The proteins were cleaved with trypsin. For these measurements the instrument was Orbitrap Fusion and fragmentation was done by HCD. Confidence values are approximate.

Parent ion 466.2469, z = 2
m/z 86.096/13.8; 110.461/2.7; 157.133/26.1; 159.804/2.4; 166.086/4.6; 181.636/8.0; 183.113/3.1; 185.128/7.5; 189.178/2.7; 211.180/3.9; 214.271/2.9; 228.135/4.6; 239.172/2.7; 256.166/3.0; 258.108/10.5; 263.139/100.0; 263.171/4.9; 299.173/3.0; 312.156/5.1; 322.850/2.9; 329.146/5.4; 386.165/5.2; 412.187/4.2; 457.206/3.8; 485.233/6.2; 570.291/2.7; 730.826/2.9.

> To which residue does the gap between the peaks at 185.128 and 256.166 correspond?
They sit 71.038 apart, and that matches alanine (A) (residue mass 71.037).

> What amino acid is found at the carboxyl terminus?
The residue is phenylalanine (F).

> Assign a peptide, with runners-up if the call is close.
AIAGEAGVPF (confidence 99%)

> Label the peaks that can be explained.
imm L/I 86.096
a2+ 157.133
y1+ 166.086
b2+ 185.128
internal AGV 228.135
b3+ 256.166
internal AGE 258.108
y2+ 263.139
internal AGEA 329.146
b7+ 570.291